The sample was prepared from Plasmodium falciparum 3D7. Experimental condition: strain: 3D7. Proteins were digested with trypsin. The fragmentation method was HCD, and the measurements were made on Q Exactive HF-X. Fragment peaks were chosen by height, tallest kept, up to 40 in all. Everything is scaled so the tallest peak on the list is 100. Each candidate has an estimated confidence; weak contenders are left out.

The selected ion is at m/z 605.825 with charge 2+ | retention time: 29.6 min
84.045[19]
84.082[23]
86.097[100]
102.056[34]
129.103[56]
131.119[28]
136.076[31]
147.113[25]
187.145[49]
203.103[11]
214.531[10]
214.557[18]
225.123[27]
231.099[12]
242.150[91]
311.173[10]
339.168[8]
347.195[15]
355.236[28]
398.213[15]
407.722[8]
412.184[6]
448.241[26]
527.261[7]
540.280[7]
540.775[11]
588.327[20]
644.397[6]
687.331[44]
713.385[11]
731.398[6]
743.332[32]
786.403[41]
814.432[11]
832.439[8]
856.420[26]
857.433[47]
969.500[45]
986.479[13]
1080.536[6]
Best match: IQLLSEEHNK
Estimated confidence: very high, 99%
Mods: none; Theoretical neutral mass: 1209.6354 Da; Matched intensity: 56%; Bonds covered: 6 of 9; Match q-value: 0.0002; Protein: Eukaryotic translation initiation factor 3 subunit A (PF3D7_1212700, Q8I5S6); Location: 712-721; Organism: Plasmodium falciparum; Neutral mass: 1209.635 Da; Residues the ladder does not order: I1-Q2, S5-E6, H8-N9
Explained peaks:
84.045 → immonium E-H2O
84.082 → immonium K-NH3
86.097 → immonium L/I
102.056 → immonium E
129.103 → y1-H2O
147.113 → y1
225.123 → b2-NH3
242.150 → b2
355.236 → b3
398.213 → y3
527.261 → y4
540.280 → y9-H2O^2
540.775 → y9-NH3^2
743.332 → y6
856.420 → y7
969.500 → y8
1080.536 → y9-NH3